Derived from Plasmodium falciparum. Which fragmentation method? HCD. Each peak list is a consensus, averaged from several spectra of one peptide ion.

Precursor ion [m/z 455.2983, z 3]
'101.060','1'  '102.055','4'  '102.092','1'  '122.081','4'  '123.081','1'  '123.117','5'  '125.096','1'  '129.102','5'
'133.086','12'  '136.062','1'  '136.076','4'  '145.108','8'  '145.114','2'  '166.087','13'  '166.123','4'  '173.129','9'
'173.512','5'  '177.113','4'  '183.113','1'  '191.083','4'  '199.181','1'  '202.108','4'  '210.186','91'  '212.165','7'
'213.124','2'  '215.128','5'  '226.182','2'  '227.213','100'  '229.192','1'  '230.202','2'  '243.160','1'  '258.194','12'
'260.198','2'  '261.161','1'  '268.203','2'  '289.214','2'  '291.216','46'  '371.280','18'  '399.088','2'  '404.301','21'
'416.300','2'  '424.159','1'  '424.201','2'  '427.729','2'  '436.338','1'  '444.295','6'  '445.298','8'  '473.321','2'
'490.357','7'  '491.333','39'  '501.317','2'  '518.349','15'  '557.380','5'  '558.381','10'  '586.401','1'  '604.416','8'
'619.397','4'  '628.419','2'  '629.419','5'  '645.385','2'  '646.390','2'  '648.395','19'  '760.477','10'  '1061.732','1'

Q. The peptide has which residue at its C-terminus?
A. Lysine (K)

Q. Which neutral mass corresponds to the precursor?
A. It comes to 1362.873 Da, via (m/z − 1.00728) × 3.

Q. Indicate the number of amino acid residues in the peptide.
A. Its length is 9 residues.

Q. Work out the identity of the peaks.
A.
291.216 → y1
404.301 → y2
491.333 → y3
604.416 → y4
258.194 → b1
371.280 → b2
518.349 → b3
760.477 → b5
473.321 → y3-H2O
586.401 → y4-H2O
230.202 → a1
490.357 → a3
102.055 → immonium E
145.108 → whole tag

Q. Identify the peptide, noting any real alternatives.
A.
1) [+144.1021]-ILFELLSLK[+144.1021], 99%